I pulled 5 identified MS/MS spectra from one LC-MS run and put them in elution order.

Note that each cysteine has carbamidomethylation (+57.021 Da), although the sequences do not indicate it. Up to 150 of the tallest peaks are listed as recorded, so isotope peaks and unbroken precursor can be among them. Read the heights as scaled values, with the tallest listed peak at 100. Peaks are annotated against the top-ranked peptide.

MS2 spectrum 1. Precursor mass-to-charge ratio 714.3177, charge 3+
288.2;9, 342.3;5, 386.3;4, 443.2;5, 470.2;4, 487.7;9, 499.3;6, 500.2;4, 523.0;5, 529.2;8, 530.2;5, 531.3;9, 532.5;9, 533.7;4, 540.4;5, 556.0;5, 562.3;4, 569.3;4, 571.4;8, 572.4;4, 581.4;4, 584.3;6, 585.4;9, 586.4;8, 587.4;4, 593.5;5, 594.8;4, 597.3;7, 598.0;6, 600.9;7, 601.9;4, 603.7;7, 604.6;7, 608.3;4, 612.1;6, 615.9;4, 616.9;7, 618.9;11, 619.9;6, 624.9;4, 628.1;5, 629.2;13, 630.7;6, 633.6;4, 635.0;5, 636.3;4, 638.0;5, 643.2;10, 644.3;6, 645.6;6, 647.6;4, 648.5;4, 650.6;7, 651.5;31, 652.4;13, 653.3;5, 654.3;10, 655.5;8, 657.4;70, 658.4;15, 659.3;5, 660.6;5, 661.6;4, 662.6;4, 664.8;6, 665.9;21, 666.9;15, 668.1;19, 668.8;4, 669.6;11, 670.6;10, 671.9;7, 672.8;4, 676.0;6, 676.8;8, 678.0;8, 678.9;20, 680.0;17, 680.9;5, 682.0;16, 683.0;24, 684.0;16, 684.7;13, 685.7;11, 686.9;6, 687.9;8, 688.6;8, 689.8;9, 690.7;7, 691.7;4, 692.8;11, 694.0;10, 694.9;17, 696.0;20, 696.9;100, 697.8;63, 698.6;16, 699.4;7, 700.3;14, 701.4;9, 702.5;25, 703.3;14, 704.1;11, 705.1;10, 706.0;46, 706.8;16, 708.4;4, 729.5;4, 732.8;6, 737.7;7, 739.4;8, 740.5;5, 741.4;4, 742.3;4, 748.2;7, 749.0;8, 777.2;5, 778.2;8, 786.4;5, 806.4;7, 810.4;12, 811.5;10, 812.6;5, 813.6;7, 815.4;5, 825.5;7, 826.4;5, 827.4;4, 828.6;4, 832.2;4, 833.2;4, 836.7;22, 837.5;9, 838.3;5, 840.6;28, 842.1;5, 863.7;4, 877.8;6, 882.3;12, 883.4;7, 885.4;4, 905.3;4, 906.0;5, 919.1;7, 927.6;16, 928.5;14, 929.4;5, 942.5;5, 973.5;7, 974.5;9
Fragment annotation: y2 (288.2), y5 (531.3), y7 (739.4), y8 (810.4), y9 (973.5), y11^2 (629.2), y15^2 (836.7), b4 (470.2), b17^2 (927.6), y7 iso1 (740.5)
Potential peptides:
#1 GDCHTQQGFHYAAHGGELR | 0.99
Calculated monoisotopic mass: 2139.9293 Da; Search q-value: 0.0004; Protein's organism: Chlamydomonas reinhardtii

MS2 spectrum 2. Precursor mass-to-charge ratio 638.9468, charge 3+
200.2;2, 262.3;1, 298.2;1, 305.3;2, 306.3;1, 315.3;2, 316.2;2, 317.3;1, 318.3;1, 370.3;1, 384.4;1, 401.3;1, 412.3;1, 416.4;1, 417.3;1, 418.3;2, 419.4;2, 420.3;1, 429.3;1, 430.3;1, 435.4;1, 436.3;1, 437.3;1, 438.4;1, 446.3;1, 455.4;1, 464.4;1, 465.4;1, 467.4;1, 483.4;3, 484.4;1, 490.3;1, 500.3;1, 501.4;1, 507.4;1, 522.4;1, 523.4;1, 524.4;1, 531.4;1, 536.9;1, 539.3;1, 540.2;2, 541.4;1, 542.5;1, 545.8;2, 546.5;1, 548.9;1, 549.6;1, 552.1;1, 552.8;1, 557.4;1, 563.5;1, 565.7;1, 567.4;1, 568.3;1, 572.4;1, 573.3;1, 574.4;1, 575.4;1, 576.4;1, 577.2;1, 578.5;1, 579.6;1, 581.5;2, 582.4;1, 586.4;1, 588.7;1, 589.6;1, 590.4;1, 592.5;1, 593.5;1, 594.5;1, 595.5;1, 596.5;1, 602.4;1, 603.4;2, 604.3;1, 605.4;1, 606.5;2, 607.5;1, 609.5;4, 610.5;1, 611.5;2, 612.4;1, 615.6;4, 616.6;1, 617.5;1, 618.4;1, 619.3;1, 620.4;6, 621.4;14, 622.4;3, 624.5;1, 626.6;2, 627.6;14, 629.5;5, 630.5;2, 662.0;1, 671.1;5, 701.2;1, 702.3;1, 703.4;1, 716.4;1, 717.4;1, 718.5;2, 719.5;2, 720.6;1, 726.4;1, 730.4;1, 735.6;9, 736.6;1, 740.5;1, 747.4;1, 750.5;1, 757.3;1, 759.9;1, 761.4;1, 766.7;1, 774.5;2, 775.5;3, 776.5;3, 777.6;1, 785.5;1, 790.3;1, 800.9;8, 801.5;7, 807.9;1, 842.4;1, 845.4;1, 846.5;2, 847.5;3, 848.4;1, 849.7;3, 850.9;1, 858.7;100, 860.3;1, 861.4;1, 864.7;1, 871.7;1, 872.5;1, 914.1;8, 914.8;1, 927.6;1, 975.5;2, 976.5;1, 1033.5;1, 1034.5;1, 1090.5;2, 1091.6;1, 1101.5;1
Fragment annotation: y10^2 (606.5), y11^2 (671.1), y12^2 (735.6), y13^2 (800.9), y14^2 (858.7), y15^3 (615.6)
Potential peptides:
#1 AQDMEEDEEVKFETSK | 0.99
Calculated monoisotopic mass: 1913.8201 Da; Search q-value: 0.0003; Protein's organism: Chlamydomonas reinhardtii

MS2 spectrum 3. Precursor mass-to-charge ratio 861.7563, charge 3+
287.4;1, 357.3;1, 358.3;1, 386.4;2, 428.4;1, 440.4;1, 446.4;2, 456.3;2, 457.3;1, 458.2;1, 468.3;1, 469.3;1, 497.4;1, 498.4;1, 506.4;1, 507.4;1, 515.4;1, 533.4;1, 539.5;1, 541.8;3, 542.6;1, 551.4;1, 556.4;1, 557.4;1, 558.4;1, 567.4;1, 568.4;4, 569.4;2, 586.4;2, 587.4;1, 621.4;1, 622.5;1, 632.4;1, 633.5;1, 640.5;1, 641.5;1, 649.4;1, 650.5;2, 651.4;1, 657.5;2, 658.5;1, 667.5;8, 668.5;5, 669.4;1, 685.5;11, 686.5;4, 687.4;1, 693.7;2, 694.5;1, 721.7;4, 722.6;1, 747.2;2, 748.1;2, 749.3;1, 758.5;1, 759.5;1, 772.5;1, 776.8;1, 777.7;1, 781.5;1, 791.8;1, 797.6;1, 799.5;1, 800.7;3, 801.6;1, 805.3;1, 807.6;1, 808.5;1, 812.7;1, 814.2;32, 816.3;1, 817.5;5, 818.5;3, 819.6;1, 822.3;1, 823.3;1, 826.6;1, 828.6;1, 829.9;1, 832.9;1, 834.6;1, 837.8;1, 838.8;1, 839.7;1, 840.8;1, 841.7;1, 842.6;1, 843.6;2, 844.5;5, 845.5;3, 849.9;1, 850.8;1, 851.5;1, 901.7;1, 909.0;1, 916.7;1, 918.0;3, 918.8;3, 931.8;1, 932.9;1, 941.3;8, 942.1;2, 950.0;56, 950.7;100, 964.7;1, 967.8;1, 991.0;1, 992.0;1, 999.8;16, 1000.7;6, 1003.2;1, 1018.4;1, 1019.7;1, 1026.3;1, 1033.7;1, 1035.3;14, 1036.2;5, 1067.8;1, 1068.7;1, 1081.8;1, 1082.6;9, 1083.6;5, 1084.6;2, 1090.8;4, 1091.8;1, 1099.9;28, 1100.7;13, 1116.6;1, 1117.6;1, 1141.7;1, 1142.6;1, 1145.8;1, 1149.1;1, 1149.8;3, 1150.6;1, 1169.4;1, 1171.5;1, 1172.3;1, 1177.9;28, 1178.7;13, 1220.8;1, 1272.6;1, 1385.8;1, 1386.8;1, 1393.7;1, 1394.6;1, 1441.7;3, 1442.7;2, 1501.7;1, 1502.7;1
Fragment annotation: y9 (1082.6), y9^2 (541.8), y12 (1441.7), y12^2 (721.7), y14^2 (800.7), y17^2 (950.0), y18^2 (999.8), y19^2 (1035.3), y20^2 (1099.9), y22^2 (1177.9), b6 (586.4), b7 (685.5), b6-H2O (568.4), b7-H2O (667.5), b6-H2O iso1 (569.4), b6 iso1 (587.4), b7 iso1 (686.5), y9 iso1 (1083.6), y12 iso1 (1442.7)
Potential peptides:
#1 TQGVEAVPTTGTPFDPNIHDAIM[+15.9949]R | 0.99
Calculated monoisotopic mass: 2582.2435 Da; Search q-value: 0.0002; Protein's organism: Chlamydomonas reinhardtii

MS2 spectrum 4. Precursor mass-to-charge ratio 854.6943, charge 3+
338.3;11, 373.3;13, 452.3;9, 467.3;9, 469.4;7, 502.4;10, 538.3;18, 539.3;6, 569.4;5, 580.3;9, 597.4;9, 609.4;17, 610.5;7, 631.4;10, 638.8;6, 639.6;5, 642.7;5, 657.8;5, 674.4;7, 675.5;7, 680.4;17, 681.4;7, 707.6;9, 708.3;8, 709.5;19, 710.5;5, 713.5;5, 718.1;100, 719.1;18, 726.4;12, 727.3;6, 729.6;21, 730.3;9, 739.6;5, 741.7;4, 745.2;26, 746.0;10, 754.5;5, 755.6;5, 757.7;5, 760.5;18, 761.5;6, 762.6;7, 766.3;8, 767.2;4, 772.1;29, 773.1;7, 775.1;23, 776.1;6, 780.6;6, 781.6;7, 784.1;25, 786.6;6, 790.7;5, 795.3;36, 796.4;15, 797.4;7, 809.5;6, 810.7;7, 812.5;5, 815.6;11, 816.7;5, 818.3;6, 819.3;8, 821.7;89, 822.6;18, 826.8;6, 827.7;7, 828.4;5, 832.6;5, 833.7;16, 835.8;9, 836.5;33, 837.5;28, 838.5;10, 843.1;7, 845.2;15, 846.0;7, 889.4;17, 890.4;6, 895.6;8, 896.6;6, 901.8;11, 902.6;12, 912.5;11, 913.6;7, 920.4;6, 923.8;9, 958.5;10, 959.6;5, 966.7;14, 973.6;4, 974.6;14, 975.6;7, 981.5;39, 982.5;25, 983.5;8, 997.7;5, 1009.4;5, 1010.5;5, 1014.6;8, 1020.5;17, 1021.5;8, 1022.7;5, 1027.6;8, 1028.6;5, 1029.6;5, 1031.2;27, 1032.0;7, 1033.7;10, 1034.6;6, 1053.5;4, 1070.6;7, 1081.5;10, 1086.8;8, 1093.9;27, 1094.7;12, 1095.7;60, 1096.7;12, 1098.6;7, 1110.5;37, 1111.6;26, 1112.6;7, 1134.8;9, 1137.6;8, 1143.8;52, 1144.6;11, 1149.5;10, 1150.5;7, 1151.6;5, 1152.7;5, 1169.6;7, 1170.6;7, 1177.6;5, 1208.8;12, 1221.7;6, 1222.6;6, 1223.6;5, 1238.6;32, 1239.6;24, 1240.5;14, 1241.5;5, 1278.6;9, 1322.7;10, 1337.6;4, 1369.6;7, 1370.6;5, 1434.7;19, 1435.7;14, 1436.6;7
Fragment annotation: y3 (373.3), y4 (502.4), y5 (631.4), y6 (760.5), y7 (889.4), y8 (1020.5), y9 (1149.5), y10 (1278.6), y12^2 (795.3), b5 (538.3), b6^2 (338.3), b9 (974.6), b10 (1137.6), b12^2 (707.6), b13^2 (772.1), b15^2 (901.8), b16^2 (966.7), b17^2 (1031.2), b18^2 (1095.7), b20^2 (1208.8), y19^2 or b19^2 (1143.8), b5 iso1 (539.3), y6 iso1 (761.5), y7 iso1 (890.4), b9 iso1 (975.6), y8 iso1 (1021.5), y9 iso1 (1150.5)
Potential peptides:
#1 YIFGGHVAEYM[+15.9949]EEMEEEEPEK | 0.99
Calculated monoisotopic mass: 2561.0614 Da; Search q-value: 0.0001; Protein's organism: Chlamydomonas reinhardtii

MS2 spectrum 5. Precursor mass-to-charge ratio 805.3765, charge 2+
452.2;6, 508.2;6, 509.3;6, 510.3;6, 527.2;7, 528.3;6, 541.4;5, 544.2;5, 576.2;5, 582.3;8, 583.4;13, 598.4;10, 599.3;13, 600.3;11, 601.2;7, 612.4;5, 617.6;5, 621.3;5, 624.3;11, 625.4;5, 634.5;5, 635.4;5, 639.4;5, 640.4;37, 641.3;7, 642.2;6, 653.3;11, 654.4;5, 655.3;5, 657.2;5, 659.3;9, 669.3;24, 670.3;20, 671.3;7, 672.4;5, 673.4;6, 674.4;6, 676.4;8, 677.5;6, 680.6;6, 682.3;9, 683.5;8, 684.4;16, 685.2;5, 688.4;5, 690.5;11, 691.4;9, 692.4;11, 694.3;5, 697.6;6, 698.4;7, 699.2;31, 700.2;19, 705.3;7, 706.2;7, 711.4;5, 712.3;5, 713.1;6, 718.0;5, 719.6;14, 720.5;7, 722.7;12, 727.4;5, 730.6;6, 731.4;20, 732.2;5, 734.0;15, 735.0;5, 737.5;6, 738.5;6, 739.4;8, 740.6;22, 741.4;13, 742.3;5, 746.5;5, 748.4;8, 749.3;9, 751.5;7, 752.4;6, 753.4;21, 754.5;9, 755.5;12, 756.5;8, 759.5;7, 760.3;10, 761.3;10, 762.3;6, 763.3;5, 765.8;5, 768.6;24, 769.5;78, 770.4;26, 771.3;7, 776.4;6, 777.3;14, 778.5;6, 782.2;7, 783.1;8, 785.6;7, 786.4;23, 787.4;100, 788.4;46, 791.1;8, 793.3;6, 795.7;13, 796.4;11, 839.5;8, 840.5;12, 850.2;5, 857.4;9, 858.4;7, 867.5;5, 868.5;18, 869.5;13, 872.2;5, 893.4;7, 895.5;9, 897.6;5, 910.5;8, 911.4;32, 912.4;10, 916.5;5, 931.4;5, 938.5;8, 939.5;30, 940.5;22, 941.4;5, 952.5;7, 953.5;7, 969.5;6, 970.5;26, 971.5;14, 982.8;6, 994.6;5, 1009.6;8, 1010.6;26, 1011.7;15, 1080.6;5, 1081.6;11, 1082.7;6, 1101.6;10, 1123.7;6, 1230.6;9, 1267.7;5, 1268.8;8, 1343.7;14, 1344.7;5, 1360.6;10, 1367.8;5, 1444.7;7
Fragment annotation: y4 (509.3), y5 (640.4), y6 (753.4), y8 (911.4), y9 (1010.6), b7 (699.2), b8 (786.4), b9 (857.4), b10 (970.5), b11 (1101.6), b12 (1230.6), b13 (1343.7), b14 (1444.7), y8-H2O (893.4), b6-H2O (582.3), b6-NH3 (583.4), b7-NH3 (682.3), b9-H2O (839.5), b9-NH3 (840.5), b10-H2O (952.5), p-H2O^2 (796.4), y5 iso1 (641.3), y6 iso1 (754.5), y8 iso1 (912.4), b10 iso1 (971.5), y9 iso1 (1011.7), b13 iso1 (1344.7)
Potential peptides:
#1 NAEGDIVSAIMELTM[+15.9949] | 0.99
Calculated monoisotopic mass: 1608.7375 Da; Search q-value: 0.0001; Protein's organism: Chlamydomonas reinhardtii

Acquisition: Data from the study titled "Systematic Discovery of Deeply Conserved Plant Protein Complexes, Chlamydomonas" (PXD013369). Sample species: Chlamydomonas reinhardtii. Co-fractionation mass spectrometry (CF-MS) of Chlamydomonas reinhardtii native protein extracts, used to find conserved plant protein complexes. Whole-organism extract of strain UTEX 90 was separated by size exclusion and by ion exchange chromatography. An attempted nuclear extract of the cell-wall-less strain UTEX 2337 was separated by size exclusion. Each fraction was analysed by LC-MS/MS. The sample: run type: fraction series; material: whole cells; fraction: 50. Protease for the digest: trypsin. Fragmentation method: CID. Fragment tolerance: 0.5 m/z.